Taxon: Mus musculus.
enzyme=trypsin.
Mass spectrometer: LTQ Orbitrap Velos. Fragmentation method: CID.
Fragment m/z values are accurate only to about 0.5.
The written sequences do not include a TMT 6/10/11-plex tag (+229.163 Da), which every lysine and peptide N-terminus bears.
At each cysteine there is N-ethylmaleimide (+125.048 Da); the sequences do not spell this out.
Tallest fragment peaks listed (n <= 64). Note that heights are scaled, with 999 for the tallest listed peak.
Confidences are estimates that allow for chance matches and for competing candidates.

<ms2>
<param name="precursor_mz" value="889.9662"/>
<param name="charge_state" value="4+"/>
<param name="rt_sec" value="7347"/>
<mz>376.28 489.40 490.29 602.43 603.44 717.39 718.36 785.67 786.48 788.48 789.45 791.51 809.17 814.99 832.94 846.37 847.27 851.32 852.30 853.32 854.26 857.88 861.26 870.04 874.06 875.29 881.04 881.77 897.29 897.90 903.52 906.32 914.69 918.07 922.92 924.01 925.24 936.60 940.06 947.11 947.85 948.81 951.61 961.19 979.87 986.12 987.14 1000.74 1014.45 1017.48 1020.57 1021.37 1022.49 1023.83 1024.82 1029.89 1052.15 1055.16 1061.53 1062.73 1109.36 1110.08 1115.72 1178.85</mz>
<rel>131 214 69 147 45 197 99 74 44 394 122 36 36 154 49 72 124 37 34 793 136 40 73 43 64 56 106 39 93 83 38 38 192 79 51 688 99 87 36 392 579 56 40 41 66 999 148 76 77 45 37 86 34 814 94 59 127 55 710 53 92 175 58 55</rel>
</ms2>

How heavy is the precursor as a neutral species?
Neutral mass: 3555.836 Da; formula: (m/z − 1.00728) × 4.

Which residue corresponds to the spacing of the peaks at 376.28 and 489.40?
Here the gap is 113.12, a match for leucine or isoleucine (L/I) with its residue mass of 113.08.

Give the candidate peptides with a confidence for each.
EAVFDDDMEQLRDVPIDHSDLVADLLK [99%]

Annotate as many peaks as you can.
mz,ion
376.28,y1
489.40,y2
602.43,y3
717.39,y4
788.48,y5
1000.74,y7
1115.72,y8
832.94,y13++
940.06,y15++
791.51,b5
1021.37,b7
897.29,b13++
947.11,b14++
1052.15,b16++
1109.36,b17++
814.99,b19+++
853.32,b20+++
924.01,b22+++
947.85,b23+++
986.12,b24+++
1023.83,b25+++
1061.53,b26+++
490.29,y2 13C
603.44,y3 13C
718.36,y4 13C
789.45,y5 13C
1022.49,b7 13C

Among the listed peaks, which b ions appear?
b5, b7, b13, b14, b16, b17, b19, b20, b22, b23, b24, b25 and b26.

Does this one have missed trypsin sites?
No cut occurred after R12, so the count is 1.

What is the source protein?
CLIP-associating protein 1 (Clasp1, Q80TV8), residues 1280 to 1306.